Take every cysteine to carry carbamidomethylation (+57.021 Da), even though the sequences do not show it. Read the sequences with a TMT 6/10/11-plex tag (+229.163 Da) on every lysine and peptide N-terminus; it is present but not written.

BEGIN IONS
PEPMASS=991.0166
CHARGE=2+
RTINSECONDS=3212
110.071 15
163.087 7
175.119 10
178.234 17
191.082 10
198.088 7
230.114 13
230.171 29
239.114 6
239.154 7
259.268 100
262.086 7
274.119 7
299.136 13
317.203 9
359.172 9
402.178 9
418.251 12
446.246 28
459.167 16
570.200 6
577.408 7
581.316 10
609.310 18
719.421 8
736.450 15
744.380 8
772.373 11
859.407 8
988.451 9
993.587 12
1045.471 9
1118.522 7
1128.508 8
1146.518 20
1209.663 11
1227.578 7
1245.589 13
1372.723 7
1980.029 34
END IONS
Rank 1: SEYYSEGTVPLHTLR
Match confidence: very strong
Modified residues: only the fixed ones | Precursor mass error: +1.6 ppm | Bonds covered: 10 of 14 | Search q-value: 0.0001 | Protein: Small ribosomal subunit protein uS3 (rpsC, P21465)
Peak assignments: [(110.07, "immonium H"), (175.12, "y1+"), (230.17, "cleaved tag"), (239.11, "int(HT)"), (317.20, "b1+"), (418.25, "a2+"), (446.25, "b2+"), (581.32, "a3+"), (609.31, "b3+"), (719.42, "y6-NH3+"), (736.45, "y6+"), (744.38, "a4+"), (772.37, "b4+"), (859.41, "b5+"), (988.45, "b6+"), (993.59, "y9+"), (1045.47, "b7+"), (1118.52, "a8+"), (1128.51, "b8-H2O+"), (1146.52, "b8+"), (1209.66, "y11+"), (1227.58, "b9-H2O+"), (1245.59, "b9+"), (1372.72, "y12+")]

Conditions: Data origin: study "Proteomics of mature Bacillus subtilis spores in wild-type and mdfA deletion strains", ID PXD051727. Sample species: Bacillus subtilis PY79. Conditions of this sample: strain: PY79; material: mature spores; extract: high pH reversed-phase peptide fraction; fraction: 3. Digestion protease: trypsin. Instrument | Orbitrap Fusion.